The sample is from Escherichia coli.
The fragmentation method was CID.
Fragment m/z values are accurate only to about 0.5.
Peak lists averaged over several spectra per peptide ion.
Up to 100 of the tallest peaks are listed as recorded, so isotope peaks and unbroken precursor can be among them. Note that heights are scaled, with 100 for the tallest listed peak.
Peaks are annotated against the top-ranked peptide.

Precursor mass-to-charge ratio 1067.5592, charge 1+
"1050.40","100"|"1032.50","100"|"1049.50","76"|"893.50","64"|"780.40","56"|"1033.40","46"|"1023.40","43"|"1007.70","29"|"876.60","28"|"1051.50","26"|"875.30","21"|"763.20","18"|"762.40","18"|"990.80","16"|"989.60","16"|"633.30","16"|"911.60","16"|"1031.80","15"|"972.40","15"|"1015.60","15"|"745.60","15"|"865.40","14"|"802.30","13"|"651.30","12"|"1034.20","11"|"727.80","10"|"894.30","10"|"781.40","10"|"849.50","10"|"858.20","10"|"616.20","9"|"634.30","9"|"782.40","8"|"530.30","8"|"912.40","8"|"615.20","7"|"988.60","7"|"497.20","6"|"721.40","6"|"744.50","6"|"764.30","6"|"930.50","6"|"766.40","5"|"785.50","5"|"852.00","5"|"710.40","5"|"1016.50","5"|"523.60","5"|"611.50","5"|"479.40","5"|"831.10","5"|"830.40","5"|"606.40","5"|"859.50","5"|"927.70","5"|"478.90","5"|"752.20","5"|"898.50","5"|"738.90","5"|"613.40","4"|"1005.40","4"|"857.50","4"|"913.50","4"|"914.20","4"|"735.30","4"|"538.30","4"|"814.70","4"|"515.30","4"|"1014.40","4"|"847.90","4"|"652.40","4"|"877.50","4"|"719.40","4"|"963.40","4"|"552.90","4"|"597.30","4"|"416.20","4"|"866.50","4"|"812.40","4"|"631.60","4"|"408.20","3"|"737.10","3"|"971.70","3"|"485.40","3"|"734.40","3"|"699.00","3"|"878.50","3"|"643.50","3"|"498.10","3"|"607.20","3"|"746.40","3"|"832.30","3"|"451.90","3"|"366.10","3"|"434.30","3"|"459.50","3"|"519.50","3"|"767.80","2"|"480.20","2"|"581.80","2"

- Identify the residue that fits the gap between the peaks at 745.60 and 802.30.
  Taking the difference yields 56.70, in agreement with glycine (G), residue mass 57.02.

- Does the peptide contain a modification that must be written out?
  No, none to report.

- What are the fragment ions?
  y6 = 745.60; y7 +G = 802.30; b6 = 651.30; b7 +E = 780.40; b8 +I = 893.50; b6-H2O = 633.30; b7-H2O = 762.40; a8 = 865.40; precursor-H2O = 1049.50; b6-H2O 13C = 634.30; b6 13C = 652.40; y6 13C = 746.40; b7 13C = 781.40

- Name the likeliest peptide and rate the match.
  HQGNTIEIR, probability 99%